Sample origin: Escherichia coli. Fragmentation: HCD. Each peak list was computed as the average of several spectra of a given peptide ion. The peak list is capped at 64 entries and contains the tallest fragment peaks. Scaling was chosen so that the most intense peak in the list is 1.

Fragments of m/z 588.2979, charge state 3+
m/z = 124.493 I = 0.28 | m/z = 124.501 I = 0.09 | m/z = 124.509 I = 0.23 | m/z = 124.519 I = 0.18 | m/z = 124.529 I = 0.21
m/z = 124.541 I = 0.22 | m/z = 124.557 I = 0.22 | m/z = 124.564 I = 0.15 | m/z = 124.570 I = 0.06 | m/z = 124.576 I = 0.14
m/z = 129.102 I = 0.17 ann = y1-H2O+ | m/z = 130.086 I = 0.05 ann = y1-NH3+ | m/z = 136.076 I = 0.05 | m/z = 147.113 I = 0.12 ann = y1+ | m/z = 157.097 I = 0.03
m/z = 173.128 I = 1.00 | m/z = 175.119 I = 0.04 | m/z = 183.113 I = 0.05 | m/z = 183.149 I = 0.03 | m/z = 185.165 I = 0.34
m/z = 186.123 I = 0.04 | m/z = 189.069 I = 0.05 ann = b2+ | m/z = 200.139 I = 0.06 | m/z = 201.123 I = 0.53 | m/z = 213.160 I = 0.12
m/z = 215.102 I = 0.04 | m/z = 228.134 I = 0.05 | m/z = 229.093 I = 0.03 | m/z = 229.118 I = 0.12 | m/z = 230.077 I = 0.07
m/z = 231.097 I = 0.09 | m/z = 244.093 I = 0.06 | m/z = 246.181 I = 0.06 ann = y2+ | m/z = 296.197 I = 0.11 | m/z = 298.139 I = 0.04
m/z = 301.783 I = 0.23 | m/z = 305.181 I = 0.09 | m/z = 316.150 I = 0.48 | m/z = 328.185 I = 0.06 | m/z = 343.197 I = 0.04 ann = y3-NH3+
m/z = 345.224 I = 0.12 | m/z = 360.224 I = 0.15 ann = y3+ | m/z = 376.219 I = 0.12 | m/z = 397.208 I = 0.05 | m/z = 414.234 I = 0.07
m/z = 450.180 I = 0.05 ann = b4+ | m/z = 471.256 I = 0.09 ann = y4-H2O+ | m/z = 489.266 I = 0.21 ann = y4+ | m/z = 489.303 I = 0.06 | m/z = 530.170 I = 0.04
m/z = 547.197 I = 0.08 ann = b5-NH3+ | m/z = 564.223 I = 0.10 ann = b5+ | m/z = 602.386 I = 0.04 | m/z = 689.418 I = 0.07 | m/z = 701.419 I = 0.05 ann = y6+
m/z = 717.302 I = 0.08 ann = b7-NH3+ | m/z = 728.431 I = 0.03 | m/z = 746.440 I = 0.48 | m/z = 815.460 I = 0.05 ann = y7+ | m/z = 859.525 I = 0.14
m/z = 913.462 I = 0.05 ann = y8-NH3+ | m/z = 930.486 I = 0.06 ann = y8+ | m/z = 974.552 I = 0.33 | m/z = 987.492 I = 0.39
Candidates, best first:
1) MGFNNLGVDNLVENVK, probability 0.90
Elemental formula: C76H123N21O25S; Explained intensity: 16%; Protein match: Dihydroorotate dehydrogenase (quinone) (pyrD, P0A7E1); Location: 113-128